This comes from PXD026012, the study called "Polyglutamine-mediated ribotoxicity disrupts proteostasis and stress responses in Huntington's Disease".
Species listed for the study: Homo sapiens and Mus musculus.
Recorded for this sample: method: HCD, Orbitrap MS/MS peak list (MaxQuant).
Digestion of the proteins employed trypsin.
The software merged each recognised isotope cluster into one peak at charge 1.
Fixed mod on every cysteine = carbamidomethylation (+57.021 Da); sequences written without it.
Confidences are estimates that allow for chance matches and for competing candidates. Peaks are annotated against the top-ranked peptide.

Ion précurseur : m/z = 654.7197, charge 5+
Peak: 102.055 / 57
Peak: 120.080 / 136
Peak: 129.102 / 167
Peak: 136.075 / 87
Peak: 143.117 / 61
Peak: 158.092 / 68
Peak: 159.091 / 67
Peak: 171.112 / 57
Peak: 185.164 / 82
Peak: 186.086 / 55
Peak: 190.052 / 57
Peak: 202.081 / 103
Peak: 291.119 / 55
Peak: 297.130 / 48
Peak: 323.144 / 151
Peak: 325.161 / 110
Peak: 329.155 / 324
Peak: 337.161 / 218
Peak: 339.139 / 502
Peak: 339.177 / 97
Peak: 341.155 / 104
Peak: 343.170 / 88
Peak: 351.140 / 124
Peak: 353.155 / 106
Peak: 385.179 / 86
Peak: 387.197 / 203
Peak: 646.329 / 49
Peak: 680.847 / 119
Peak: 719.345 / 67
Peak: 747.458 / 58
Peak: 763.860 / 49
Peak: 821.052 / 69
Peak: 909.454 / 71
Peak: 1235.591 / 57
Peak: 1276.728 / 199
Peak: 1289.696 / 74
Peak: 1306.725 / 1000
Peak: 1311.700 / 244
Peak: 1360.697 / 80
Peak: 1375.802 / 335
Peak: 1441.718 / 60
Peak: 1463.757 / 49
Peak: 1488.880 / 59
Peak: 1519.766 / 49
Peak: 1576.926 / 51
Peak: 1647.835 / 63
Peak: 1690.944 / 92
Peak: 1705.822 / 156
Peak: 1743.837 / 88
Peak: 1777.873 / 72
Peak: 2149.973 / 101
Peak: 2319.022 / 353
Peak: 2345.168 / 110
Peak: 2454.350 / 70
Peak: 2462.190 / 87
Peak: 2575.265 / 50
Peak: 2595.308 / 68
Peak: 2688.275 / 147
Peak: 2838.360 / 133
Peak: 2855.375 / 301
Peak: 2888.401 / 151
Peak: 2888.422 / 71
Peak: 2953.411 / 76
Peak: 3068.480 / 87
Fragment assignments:
747.458  y6
1360.697  y12
680.847  y12 2+
2595.308  y23
909.454  y24 3+
2855.375  y25
3068.480  y27
202.081  b2
158.092  y1-NH3
2838.360  y25-NH3
102.055  immonium E
120.080  immonium F
159.091  immonium W
Proposed peptide: SNNVEMDWVLKHTGPNSPDTANDGFVRLR
How sure: low
Not ruled out: nothing close